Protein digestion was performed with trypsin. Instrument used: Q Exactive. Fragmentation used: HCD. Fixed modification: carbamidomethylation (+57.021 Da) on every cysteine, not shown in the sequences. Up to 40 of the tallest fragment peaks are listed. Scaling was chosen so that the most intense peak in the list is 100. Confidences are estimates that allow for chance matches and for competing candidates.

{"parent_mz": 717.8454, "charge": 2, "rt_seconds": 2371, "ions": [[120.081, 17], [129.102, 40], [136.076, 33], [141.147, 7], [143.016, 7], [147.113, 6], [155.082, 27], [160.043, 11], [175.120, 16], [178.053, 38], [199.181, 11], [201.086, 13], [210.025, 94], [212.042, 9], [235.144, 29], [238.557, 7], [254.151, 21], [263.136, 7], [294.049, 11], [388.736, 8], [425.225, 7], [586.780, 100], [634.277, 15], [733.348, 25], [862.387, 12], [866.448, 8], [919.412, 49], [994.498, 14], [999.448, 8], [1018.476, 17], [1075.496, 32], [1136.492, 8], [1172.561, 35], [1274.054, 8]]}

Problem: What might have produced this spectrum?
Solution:
1) YVPGVGEVTNEDR, very high, 99%

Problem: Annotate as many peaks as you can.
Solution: 175.12 (y1), 634.28 (y5), 733.35 (y6), 862.39 (y7), 919.41 (y8), 1018.48 (y9), 1075.50 (y10), 1172.56 (y11), 586.78 (y11++), 263.14 (b2), 235.14 (a2), 155.08 (int. PG), 254.15 (int. VPG), 136.08 (Y immonium)